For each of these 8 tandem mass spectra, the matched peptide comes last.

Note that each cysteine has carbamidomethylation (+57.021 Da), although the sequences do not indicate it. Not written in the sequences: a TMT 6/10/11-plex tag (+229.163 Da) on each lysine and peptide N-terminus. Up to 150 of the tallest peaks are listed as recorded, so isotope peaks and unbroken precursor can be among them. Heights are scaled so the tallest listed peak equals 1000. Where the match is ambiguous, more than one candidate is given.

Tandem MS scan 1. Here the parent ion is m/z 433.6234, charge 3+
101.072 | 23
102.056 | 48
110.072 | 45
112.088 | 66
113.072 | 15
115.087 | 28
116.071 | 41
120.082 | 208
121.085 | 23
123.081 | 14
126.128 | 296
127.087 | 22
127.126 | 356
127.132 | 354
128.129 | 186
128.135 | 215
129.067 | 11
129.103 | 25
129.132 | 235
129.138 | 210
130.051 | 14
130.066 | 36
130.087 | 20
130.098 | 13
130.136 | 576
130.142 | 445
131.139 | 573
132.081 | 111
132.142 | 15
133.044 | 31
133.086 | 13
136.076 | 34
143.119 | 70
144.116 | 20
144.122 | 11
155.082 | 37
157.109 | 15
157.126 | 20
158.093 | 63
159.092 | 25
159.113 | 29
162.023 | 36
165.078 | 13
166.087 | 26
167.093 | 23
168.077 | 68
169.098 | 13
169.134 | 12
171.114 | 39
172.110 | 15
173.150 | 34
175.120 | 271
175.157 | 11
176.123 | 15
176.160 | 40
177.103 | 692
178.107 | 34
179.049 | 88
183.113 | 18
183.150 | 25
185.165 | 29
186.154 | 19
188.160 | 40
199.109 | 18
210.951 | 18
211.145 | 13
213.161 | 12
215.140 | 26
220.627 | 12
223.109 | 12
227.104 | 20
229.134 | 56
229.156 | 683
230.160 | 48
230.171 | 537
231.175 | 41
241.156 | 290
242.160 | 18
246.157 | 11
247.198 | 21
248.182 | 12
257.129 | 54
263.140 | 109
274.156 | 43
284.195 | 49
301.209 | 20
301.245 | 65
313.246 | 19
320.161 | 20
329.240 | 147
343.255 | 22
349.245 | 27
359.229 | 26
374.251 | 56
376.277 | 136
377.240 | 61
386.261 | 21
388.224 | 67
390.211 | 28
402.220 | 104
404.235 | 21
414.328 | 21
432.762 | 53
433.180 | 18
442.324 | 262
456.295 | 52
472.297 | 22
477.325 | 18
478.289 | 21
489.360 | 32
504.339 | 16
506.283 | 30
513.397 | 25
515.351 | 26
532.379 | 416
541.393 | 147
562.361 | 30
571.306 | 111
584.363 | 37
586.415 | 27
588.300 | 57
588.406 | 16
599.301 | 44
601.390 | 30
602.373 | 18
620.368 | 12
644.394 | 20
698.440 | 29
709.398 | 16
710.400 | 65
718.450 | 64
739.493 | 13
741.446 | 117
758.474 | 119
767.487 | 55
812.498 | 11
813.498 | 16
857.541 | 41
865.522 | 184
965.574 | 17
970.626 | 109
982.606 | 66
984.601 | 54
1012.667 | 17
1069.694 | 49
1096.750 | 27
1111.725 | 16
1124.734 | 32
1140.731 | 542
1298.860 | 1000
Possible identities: {"VLVPEKR": 0.95}
Molecular formula: C54[13C]8H109N13[15N]2O14
Cleavages seen: 5 of 6
Species: Cupriavidus necator
Marked peaks: 102.06 (imm(E)), 112.09 (imm(R-NH3)), 126.13 (reporter), 127.13 (reporter), 127.13 (reporter), 128.13 (reporter), 128.14 (reporter), 129.13 (reporter), 129.14 (reporter), 130.14 (reporter), 130.14 (reporter), 131.14 (reporter), 132.14 (reporter iso1), 157.11 (y1-H2O), 158.09 (y1-NH3), 175.12 (y1), 176.12 (y1 iso1), 230.17 (tag ion), 231.18 (tag ion iso1), 301.25 (a1), 329.24 (b1), 414.33 (a2), 442.32 (b2), 513.40 (a3), 515.35 (y2-NH3), 532.38 (y2), 541.39 (b3), 584.36 (int. PEK), 644.39 (y3-NH3), 739.49 (a5), 741.45 (y4-NH3), 758.47 (y4), 767.49 (b5), 857.54 (y5), 970.63 (y6), 1298.86 (parent)

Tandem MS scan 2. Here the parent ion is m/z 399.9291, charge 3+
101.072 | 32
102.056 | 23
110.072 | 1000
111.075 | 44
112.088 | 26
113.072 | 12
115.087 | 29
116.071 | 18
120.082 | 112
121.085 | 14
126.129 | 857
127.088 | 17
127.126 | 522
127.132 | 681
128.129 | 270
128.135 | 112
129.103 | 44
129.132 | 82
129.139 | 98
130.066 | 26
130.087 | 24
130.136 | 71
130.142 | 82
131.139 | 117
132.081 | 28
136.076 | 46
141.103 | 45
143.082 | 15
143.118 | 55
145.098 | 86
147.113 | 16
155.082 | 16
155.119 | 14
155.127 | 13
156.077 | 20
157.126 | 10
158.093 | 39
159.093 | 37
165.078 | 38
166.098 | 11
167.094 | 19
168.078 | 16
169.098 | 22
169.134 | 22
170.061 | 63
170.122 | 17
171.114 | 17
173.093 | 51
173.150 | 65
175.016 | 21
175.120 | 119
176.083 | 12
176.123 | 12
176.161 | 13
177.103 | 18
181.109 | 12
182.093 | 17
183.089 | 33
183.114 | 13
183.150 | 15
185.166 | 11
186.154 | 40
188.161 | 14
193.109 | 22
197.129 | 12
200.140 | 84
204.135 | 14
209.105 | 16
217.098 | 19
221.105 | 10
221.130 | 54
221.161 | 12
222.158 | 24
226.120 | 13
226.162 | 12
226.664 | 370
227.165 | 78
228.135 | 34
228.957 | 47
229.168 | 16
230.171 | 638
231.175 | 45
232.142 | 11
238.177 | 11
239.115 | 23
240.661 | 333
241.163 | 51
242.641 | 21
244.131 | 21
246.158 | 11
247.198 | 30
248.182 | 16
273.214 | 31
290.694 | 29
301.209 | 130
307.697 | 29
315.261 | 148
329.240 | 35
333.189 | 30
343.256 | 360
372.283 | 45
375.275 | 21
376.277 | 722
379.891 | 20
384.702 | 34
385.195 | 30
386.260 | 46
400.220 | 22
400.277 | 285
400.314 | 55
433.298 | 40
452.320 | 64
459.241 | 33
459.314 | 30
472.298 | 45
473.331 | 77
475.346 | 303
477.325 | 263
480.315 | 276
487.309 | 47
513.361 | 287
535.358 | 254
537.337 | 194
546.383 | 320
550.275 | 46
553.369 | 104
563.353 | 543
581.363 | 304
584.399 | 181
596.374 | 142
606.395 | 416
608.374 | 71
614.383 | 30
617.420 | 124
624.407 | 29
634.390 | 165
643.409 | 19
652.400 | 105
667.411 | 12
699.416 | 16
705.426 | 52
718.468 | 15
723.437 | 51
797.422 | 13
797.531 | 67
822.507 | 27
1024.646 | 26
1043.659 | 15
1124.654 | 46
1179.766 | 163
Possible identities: {"LHTAAVK": 0.99}
Molecular formula: C49[13C]8H98N12[15N]2O13
Cleavages seen: 6 of 6
Species: Cupriavidus necator
Marked peaks: 110.07 (imm(H)), 111.08 (imm(H) iso1), 115.09 (int. AA-CO), 126.13 (reporter), 127.13 (reporter), 127.13 (reporter), 128.13 (reporter), 128.14 (reporter), 129.13 (reporter), 129.14 (reporter), 130.14 (reporter), 130.14 (reporter), 131.14 (reporter), 143.08 (int. AA), 143.12 (int. AV-CO), 145.10 (int. TA-CO), 155.08 (int. TA-H2O), 171.11 (int. AV), 173.09 (int. TA), 221.11 (int. HT-H2O), 226.12 (int. TAA-H2O), 230.17 (tag ion), 231.18 (tag ion iso1), 238.18 (y2++), 239.12 (int. HT), 240.66 (b2++), 241.16 (b2++ iso1), 244.13 (int. TAA), 315.26 (a1), 343.26 (b1), 376.28 (y1), 452.32 (a2), 475.35 (y2), 480.32 (b2), 546.38 (y3), 553.37 (a3), 563.35 (b3-H2O), 581.36 (b3), 617.42 (y4), 624.41 (a4), 634.39 (b4-H2O), 652.40 (b4), 705.43 (b5-H2O), 718.47 (y5), 723.44 (b5), 822.51 (b6)

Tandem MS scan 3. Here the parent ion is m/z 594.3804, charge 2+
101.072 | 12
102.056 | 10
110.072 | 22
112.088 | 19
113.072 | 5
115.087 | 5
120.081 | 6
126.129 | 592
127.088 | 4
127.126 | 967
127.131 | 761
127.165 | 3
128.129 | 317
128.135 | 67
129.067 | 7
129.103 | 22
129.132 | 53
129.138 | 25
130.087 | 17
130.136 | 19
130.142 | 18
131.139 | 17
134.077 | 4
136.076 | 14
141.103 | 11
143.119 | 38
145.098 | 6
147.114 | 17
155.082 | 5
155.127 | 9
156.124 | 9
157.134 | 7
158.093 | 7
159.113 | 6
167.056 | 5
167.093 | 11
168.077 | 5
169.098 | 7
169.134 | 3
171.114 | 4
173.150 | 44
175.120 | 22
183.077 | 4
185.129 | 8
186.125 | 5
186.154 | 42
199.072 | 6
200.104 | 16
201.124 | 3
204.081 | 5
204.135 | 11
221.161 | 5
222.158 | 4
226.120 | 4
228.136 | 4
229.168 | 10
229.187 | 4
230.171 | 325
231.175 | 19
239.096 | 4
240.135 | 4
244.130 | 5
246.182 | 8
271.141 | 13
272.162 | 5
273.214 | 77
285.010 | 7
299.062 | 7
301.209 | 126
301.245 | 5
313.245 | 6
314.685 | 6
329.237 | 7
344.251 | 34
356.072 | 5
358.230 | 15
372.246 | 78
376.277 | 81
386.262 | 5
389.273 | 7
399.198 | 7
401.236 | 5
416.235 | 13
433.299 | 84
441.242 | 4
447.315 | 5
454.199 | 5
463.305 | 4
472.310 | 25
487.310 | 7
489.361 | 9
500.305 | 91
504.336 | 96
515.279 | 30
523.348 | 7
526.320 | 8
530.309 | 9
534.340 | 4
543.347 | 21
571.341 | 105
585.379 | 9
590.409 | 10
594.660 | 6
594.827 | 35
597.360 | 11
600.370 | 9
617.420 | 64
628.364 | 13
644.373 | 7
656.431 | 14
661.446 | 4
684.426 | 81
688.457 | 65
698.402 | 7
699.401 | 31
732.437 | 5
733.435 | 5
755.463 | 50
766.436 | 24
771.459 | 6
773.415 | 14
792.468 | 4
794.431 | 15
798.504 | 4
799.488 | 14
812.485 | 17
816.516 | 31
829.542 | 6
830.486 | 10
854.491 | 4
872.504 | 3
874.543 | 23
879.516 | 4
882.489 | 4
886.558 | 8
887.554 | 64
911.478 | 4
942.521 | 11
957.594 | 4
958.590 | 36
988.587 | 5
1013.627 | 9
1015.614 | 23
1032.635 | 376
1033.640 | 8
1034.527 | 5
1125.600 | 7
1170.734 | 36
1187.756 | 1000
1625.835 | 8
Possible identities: {"AAQALAGK": 0.99}
Molecular formula: C47[13C]8H96N12[15N]2O14
Cleavages seen: 7 of 7
Species: Cupriavidus necator
Marked peaks: 101.07 (imm(Q)), 126.13 (reporter), 127.13 (reporter), 127.13 (reporter), 128.13 (reporter), 128.14 (reporter), 129.13 (reporter), 129.14 (reporter), 130.14 (reporter), 130.14 (reporter), 131.14 (reporter), 230.17 (tag ion), 231.18 (tag ion iso1), 271.14 (int. AQA), 273.21 (a1), 301.21 (b1), 344.25 (a2), 372.25 (b2), 376.28 (y1), 433.30 (y2), 472.31 (a3), 487.31 (y3-NH3), 500.31 (b3), 504.34 (y3), 543.35 (a4), 571.34 (b4), 585.38 (parent-H2O++), 617.42 (y4), 656.43 (a5), 684.43 (b5), 688.46 (y5), 755.46 (b6), 799.49 (y6-NH3), 812.49 (b7), 816.52 (y6), 887.55 (y7), 1187.76 (parent)

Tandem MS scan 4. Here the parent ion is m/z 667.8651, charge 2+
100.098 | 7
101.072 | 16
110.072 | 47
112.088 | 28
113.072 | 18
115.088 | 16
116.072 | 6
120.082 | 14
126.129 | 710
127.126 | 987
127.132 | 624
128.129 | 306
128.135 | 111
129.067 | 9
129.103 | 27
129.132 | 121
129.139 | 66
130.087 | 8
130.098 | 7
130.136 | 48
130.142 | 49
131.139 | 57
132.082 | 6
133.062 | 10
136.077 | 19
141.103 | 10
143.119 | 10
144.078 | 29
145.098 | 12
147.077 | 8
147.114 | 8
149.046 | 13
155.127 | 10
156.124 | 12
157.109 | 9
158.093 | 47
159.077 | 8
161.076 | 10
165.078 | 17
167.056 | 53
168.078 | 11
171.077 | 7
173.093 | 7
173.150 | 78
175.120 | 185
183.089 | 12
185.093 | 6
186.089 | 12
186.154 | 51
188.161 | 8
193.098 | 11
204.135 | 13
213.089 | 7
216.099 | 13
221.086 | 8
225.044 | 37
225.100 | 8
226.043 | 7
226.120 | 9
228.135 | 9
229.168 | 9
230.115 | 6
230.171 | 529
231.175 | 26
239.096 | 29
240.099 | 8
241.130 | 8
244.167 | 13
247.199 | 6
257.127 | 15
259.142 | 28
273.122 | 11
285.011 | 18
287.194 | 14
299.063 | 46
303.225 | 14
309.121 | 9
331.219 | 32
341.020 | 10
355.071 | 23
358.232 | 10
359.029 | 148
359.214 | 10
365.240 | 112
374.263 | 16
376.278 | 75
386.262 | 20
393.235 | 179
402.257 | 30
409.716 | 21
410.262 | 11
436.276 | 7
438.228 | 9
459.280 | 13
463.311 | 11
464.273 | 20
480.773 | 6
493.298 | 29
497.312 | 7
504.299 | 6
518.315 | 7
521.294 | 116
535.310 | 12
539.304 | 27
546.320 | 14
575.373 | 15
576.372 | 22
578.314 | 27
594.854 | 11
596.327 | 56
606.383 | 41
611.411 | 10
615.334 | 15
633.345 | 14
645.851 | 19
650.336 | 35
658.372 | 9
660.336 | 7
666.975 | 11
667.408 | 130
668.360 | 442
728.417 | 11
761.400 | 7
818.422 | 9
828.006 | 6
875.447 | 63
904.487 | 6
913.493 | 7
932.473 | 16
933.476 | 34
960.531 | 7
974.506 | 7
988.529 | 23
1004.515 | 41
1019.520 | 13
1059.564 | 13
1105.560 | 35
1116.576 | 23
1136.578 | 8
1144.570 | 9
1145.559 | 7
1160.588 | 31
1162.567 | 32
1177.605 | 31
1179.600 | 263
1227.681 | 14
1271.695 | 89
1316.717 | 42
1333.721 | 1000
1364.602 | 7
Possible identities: {"TAGSSQGGLATR": 0.90}
Molecular formula: C51[13C]4H96N17[15N]O20
Cleavages seen: 10 of 11
Species: Cupriavidus necator
Marked peaks: 101.07 (imm(Q)), 112.09 (imm(R-NH3)), 126.13 (reporter), 127.13 (reporter), 127.13 (reporter), 128.13 (reporter), 128.14 (reporter), 129.13 (reporter), 129.14 (reporter), 130.14 (reporter), 130.14 (reporter), 131.14 (reporter), 157.11 (y1-H2O), 158.09 (y1-NH3), 175.12 (y1), 230.17 (tag ion), 231.18 (tag ion iso1), 259.14 (y2-NH3), 303.23 (a1), 331.22 (b1), 374.26 (a2), 402.26 (b2), 459.28 (b3), 615.33 (b5-H2O), 633.35 (b5), 761.40 (b6), 818.42 (b7), 875.45 (b8), 933.48 (y10), 960.53 (a9), 988.53 (b9), 1004.52 (y11), 1059.56 (b10)

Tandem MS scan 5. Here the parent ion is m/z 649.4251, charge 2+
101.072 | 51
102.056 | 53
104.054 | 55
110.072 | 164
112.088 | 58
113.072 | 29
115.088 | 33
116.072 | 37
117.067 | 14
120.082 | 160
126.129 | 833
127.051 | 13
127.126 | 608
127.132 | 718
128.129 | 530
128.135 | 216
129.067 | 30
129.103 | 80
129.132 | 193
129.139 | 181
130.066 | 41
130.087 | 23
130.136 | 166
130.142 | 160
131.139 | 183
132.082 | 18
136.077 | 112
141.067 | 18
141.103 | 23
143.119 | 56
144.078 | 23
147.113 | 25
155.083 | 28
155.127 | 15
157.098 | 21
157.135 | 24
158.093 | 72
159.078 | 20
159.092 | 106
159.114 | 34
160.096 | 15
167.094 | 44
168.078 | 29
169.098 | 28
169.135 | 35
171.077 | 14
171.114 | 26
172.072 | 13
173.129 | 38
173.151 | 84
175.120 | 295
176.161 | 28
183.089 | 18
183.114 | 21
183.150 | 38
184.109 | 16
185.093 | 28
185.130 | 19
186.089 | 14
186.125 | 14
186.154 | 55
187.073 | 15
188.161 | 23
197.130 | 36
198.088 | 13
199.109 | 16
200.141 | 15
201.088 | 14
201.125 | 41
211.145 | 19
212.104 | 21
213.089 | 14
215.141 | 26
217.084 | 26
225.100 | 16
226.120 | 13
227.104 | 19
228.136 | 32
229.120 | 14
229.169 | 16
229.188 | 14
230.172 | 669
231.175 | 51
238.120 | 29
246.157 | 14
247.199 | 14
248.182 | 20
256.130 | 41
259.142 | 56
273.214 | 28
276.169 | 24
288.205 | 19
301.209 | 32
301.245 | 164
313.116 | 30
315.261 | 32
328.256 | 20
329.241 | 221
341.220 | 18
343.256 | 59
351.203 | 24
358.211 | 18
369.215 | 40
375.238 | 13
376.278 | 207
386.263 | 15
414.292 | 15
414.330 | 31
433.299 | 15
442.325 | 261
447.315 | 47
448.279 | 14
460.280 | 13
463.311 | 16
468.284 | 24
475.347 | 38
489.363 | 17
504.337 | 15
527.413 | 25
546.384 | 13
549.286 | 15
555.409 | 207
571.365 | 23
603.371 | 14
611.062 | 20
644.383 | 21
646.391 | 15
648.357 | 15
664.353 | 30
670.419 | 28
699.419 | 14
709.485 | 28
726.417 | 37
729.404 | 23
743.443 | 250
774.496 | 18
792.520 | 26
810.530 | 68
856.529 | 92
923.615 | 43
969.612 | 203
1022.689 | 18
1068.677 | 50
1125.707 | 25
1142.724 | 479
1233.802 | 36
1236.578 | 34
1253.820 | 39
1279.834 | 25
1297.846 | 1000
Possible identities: {"VLLPGTLVTR": 0.99}
Molecular formula: C57[13C]4H109N14[15N]O15
Cleavages seen: 9 of 9
Species: Cupriavidus necator
Marked peaks: 112.09 (imm(R-NH3)), 126.13 (reporter), 127.13 (reporter), 127.13 (reporter), 128.13 (reporter), 128.14 (reporter), 129.13 (reporter), 129.14 (reporter), 130.14 (reporter), 130.14 (reporter), 131.14 (reporter), 158.09 (y1-NH3), 175.12 (y1), 230.17 (tag ion), 231.18 (tag ion iso1), 238.12 (int. PGT-H2O), 256.13 (int. PGT), 259.14 (y2-NH3), 276.17 (y2), 301.25 (a1), 329.24 (b1), 358.21 (y3-NH3), 369.22 (int. LPGT), 375.24 (y3), 414.33 (a2), 442.33 (b2), 468.28 (int. PGTLV), 527.41 (a3), 555.41 (b3), 571.37 (y5-H2O), 646.39 (y6), 709.49 (b5), 726.42 (y7-NH3), 743.44 (y7), 792.52 (b6-H2O), 810.53 (b6), 856.53 (y8), 923.62 (b7), 969.61 (y9), 1022.69 (b8), 1297.85 (parent)

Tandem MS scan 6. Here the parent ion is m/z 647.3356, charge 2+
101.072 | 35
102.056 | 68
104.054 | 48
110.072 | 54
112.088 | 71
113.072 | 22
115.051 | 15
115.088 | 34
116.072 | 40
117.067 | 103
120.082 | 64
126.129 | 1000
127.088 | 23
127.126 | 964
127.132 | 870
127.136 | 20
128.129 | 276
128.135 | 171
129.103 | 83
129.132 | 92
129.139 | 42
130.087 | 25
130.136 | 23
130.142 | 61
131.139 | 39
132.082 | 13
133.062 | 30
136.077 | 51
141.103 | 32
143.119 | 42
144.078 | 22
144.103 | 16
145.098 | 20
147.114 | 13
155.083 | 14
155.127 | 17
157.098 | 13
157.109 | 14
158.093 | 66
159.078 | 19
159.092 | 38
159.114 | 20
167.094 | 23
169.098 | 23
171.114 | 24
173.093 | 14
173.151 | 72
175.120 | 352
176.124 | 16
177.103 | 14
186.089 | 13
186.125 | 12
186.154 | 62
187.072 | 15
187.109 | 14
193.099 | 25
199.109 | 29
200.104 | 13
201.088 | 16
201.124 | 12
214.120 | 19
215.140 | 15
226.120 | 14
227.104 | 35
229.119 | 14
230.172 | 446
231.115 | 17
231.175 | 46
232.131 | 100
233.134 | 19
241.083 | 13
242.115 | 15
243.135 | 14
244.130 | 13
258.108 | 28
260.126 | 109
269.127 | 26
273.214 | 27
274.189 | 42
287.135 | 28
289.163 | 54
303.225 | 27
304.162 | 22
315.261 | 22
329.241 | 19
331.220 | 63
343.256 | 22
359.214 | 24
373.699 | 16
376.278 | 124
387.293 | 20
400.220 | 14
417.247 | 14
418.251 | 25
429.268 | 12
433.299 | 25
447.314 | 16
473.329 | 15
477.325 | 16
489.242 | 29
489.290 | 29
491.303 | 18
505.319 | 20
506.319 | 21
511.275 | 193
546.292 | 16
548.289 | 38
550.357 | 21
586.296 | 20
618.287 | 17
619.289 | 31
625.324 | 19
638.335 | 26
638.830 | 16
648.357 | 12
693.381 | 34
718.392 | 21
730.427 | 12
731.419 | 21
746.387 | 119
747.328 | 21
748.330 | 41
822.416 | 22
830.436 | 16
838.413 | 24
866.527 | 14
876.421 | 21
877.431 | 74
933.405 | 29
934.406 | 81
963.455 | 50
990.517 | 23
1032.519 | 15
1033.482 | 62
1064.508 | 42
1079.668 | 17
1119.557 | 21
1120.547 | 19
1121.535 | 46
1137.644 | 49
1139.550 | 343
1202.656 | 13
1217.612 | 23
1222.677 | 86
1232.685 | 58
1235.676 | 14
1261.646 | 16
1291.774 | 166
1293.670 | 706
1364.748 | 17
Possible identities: {"TSAQEMLER": 0.99}
Molecular formula: C50[13C]4H93N14[15N]O19S
Cleavages seen: 7 of 8
Species: Cupriavidus necator
Marked peaks: 101.07 (imm(Q)), 102.06 (imm(E)), 104.05 (imm(M)), 112.09 (imm(R-NH3)), 126.13 (reporter), 127.13 (reporter), 127.13 (reporter), 127.14 (reporter), 128.13 (reporter), 128.14 (reporter), 129.13 (reporter), 129.14 (reporter), 130.14 (reporter), 130.14 (reporter), 131.14 (reporter), 157.11 (y1-H2O), 158.09 (y1-NH3), 175.12 (y1), 176.12 (y1 iso1), 230.17 (tag ion), 231.18 (tag ion iso1), 287.14 (y2-NH3), 303.23 (a1), 304.16 (y2), 331.22 (b1), 400.22 (y3-NH3), 417.25 (y3), 418.25 (b2), 489.29 (b3), 548.29 (y4), 638.34 (parent-H2O++), 718.39 (a5), 746.39 (b5), 876.42 (y7), 877.43 (b6), 963.46 (y8), 990.52 (b7), 1119.56 (b8), 1293.67 (parent)

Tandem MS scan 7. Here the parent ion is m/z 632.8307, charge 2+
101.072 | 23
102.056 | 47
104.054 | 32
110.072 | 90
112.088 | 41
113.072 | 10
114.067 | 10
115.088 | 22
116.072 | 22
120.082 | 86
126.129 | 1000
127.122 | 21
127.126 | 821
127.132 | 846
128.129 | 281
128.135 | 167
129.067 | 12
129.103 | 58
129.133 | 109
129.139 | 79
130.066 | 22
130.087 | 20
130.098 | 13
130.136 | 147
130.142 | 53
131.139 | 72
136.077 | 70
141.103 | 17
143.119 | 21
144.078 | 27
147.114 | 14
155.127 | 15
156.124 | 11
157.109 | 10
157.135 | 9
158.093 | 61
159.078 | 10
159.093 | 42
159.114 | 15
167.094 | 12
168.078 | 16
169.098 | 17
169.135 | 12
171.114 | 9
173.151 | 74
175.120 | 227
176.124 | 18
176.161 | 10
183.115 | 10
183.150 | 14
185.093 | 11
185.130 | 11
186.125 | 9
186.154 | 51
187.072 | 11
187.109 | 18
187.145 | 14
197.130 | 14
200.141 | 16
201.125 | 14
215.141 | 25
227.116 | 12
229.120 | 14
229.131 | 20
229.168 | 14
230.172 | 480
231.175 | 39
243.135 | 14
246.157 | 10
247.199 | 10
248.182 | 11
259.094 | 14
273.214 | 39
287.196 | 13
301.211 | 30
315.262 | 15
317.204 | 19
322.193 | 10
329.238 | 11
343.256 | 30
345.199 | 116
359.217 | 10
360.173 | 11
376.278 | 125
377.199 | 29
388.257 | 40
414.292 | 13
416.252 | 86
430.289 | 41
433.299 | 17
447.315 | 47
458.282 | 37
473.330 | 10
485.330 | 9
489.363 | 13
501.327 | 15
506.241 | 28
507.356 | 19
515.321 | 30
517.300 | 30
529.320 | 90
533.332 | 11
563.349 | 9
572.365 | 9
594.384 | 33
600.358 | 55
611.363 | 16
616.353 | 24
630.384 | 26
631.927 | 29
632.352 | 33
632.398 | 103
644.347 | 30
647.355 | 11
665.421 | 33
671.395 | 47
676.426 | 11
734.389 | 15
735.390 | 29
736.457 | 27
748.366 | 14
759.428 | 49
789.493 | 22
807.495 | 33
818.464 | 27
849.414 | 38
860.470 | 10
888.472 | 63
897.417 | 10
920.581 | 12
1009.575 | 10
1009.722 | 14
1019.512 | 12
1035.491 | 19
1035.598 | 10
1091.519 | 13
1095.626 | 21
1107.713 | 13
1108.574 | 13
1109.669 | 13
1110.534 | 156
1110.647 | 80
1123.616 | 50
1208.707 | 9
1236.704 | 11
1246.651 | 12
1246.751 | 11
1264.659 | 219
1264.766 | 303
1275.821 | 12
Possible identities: {"WTIEEMAR": 0.99}
Molecular formula: C53[13C]4H90N13[15N]O16S
Cleavages seen: 7 of 7
Species: Cupriavidus necator
Marked peaks: 102.06 (imm(E)), 104.05 (imm(M)), 112.09 (imm(R-NH3)), 126.13 (reporter), 127.12 (reporter), 127.13 (reporter), 127.13 (reporter), 128.13 (reporter), 128.14 (reporter), 129.13 (reporter), 129.14 (reporter), 130.14 (reporter), 130.14 (reporter), 131.14 (reporter), 157.11 (y1-H2O), 158.09 (y1-NH3), 159.09 (imm(W)), 175.12 (y1), 176.12 (y1 iso1), 229.13 (y2-NH3), 230.17 (tag ion), 231.18 (tag ion iso1), 246.16 (y2), 360.17 (y3-NH3), 377.20 (y3), 388.26 (a1), 416.25 (b1), 506.24 (y4), 517.30 (b2), 630.38 (b3), 748.37 (y6), 759.43 (b4), 849.41 (y7), 860.47 (a5), 888.47 (b5), 1019.51 (b6), 1264.66 (parent)

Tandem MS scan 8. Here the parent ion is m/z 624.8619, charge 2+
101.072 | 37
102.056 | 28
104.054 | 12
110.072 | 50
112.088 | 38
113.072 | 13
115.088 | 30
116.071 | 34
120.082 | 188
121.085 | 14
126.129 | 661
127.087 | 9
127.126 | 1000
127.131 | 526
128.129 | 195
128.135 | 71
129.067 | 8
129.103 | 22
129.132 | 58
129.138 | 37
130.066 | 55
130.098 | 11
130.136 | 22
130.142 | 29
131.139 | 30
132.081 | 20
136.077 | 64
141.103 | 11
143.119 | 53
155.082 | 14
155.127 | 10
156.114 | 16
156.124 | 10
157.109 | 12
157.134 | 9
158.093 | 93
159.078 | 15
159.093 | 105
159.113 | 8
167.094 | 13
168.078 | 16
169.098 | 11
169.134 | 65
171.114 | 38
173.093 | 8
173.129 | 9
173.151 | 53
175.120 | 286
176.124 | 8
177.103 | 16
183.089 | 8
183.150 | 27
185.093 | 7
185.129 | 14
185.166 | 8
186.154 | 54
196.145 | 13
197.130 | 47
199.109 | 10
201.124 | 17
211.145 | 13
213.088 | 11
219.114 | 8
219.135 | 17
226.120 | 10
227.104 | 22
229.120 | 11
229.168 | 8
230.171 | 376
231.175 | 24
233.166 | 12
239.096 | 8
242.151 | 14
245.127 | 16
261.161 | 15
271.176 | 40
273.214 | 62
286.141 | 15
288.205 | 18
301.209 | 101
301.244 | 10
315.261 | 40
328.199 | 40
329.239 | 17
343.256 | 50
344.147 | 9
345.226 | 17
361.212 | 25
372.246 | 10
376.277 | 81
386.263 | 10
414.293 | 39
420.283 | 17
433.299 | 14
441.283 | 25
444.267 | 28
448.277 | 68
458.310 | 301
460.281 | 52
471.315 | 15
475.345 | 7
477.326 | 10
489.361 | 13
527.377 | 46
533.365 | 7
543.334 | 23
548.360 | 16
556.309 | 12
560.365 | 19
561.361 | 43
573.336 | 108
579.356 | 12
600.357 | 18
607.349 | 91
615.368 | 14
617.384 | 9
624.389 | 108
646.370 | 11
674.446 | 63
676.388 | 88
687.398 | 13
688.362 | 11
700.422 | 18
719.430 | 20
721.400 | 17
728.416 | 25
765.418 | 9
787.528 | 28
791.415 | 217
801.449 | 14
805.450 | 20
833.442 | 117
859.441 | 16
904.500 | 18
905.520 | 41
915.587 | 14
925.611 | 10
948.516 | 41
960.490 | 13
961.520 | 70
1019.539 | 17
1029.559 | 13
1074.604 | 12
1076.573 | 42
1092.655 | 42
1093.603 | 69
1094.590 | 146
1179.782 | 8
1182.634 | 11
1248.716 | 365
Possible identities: {"AFLDDLGLR": 0.99}
Molecular formula: C54[13C]4H94N13[15N]O16
Cleavages seen: 8 of 8
Species: Cupriavidus necator
Marked peaks: 112.09 (imm(R-NH3)), 120.08 (imm(F)), 121.09 (imm(F) iso1), 126.13 (reporter), 127.13 (reporter), 127.13 (reporter), 128.13 (reporter), 128.14 (reporter), 129.13 (reporter), 129.14 (reporter), 130.14 (reporter), 130.14 (reporter), 131.14 (reporter), 157.11 (y1-H2O), 158.09 (y1-NH3), 175.12 (y1), 176.12 (y1 iso1), 230.17 (tag ion), 231.18 (tag ion iso1), 271.18 (y2-NH3), 273.21 (a1), 286.14 (int. DLG), 288.21 (y2), 301.21 (b1), 328.20 (y3-NH3), 344.15 (int. LDD), 345.23 (y3), 420.28 (a2), 441.28 (y4-NH3), 448.28 (b2), 458.31 (y4), 533.37 (a3), 556.31 (y5-NH3), 561.36 (b3), 573.34 (y5), 676.39 (b4), 688.36 (y6), 791.42 (b5), 801.45 (y7), 904.50 (b6), 948.52 (y8), 961.52 (b7), 1074.60 (b8), 1248.72 (parent)

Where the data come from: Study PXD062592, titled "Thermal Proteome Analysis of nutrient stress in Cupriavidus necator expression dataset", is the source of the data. The sample was sourced from Cupriavidus necator H16. The study examines how Cupriavidus necator H16 responds to nitrogen limitation, which induces PHA bioplastic production. Cells were grown 48 h in minimal gluconate medium with full or limited ammonium. They were compared by expression proteomics and by TMT-labelled thermal proteome profiling of intact cells across a heat gradient. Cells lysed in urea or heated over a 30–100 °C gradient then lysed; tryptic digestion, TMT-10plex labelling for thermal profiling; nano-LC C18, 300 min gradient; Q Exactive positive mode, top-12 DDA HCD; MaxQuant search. The peptides result from digestion with trypsin. Source instrument: Q Exactive. Processing: isotope clusters collapsed and converted to charge 1; other peaks left as measured.